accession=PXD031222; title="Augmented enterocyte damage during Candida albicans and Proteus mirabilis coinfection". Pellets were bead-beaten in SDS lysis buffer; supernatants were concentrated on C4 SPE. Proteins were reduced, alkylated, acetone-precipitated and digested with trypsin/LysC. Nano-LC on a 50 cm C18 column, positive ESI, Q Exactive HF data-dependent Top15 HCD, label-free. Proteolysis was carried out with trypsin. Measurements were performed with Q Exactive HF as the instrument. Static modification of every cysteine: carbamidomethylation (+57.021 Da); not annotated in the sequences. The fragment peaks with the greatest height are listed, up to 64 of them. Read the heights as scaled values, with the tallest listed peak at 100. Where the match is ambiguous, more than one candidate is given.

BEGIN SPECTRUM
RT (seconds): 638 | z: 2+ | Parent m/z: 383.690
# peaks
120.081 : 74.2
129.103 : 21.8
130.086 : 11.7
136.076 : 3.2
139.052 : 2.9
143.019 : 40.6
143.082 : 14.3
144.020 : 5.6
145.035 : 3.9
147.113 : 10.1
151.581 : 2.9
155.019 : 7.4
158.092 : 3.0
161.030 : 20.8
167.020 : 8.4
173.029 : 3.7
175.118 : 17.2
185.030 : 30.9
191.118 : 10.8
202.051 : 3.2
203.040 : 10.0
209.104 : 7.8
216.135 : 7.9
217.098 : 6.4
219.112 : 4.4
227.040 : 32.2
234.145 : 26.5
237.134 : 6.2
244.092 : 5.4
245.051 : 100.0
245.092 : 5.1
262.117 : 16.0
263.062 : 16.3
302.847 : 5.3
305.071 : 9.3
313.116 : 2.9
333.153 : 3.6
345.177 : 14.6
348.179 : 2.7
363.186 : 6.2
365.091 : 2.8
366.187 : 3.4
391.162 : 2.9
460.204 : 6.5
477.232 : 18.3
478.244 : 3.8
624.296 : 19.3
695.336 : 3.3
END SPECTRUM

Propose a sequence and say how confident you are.
* AAFNESK, 0.99

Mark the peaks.
ion	m/z
y_1	147.11
y_2	234.15
y_3	363.19
y_4	477.23
y_5	624.30
y_6	695.34
b_2	143.08
y_1-H2O	129.10
y_1-NH3	130.09
y_2-H2O	216.14
y_3-H2O	345.18
y_4-NH3	460.20
int(AFN)	333.15
int(FNE)	391.16
imm F	120.08